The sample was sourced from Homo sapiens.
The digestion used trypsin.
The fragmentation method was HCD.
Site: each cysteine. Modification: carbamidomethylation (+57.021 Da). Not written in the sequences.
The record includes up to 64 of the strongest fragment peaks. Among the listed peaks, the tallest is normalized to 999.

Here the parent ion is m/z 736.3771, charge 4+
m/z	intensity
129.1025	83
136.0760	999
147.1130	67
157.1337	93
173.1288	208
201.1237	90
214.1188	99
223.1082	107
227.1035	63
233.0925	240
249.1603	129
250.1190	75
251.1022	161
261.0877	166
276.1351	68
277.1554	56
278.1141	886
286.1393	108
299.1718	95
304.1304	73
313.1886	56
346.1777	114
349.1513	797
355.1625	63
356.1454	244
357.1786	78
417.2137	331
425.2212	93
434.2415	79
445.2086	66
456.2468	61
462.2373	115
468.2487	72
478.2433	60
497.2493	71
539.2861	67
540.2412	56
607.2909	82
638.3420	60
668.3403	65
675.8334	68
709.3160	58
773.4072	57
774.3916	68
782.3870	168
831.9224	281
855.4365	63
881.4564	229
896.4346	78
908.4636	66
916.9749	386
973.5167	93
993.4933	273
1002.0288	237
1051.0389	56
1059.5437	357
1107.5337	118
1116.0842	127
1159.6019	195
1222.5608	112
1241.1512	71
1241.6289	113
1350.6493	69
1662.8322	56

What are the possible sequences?
YNALYSLDGLAVVNVKDNPPMKDMFK
Confidence: 99%

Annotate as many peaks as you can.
{"129.10": "y(1)-H2O+", "136.08": "imm(Y)", "147.11": "y(1)+", "173.13": "internal-SL-CO", "201.12": "internal-SL", "214.12": "internal-VN", "223.11": "internal-YS-CO", "233.09": "internal-YS-H2O", "250.12": "a(2)+", "251.10": "internal-YS", "261.09": "b(2)-NH3+", "277.16": "y(2)-NH3+", "278.11": "b(2)+", "286.14": "internal-LDG", "299.17": "internal-NAL", "313.19": "internal-VVN", "349.15": "b(3)+", "357.18": "internal-DGLA", "425.22": "y(3)+", "434.24": "a(4)+", "445.21": "b(4)-NH3+", "462.24": "b(4)+", "497.25": "y(8)++", "607.29": "b(5)-H2O+", "668.34": "y(5)+", "675.83": "y(11)++", "773.41": "y(21)+++", "782.39": "y(13)++", "831.92": "y(14)++", "881.46": "y(15)++", "896.43": "y(7)+", "908.46": "y(16)-NH3++", "916.97": "y(16)++", "973.52": "y(17)++", "993.49": "y(8)+", "1002.03": "y(18)++", "1051.04": "y(19)-NH3++", "1059.54": "y(19)++", "1107.53": "y(9)+", "1116.08": "y(20)++", "1159.60": "y(21)++", "1222.56": "y(10)+", "1350.65": "y(11)+", "1662.83": "y(14)+"}

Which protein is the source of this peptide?
Exocyst complex component 8 (EXOC8, Q8IYI6), residues 227 to 252.

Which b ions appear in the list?
b2, b3 and b4.

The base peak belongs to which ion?
What appears at m/z 136.0760 is imm(Y), namely the immonium ion of tyrosine.

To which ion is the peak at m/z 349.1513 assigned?
m/z: 349.1513 | Ion: b(3)+ | Description: the first 3 residues (YNA), charge 1+